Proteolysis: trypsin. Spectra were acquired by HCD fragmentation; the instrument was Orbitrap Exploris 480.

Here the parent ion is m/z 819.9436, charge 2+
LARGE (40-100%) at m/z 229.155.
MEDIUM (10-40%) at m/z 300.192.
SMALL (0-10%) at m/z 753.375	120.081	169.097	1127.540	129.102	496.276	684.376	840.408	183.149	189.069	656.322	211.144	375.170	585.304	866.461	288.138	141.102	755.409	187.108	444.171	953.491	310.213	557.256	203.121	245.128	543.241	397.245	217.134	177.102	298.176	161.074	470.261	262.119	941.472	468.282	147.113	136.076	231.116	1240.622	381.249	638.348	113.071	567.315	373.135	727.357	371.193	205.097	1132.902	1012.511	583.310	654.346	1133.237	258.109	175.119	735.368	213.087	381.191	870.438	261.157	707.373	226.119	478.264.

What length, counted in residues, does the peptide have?
Length: 17 residues.

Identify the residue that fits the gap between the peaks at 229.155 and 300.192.
Gap: 71.037 | Match: alanine (A) | Residue mass: 71.037

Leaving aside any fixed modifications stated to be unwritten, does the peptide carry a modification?
Nope.

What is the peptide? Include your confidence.
- GMVSPLVADAADIVAPI: confident, 99%

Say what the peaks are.
141.10 [int AP-CO] | 161.07 [a2] | 169.10 [int AP] | 187.11 [int VS] | 189.07 [b2] | 203.12 [int MV-CO] | 211.14 [y2-H2O] | 229.16 [y2] | 231.12 [int MV] | 258.11 [int ADA] | 288.14 [b3] | 298.18 [int SPL] | 300.19 [y3] | 310.21 [int PLV] | 371.19 [int AADI] | 373.14 [int DAAD] | 375.17 [b4] | 381.25 [y4-H2O] | 397.25 [int VSPL] | 496.28 [int PLVAD] | 567.32 [int PLVADA] | 585.30 [b6] | 684.38 [b7] | 755.41 [b8] | 866.46 [y9-H2O] | 870.44 [b9] | 941.47 [b10] | 1012.51 [b11] | 1127.54 [b12] | 1240.62 [b13]

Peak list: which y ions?
y2 and y3.

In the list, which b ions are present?
b2, b3, b4, b6, b7, b8, b9, b10, b11, b12 and b13.

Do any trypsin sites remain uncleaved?
No.

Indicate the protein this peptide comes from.
Reductive dehalogenase (GQ588_12210, A0A857DLM6), residues 30 to 46.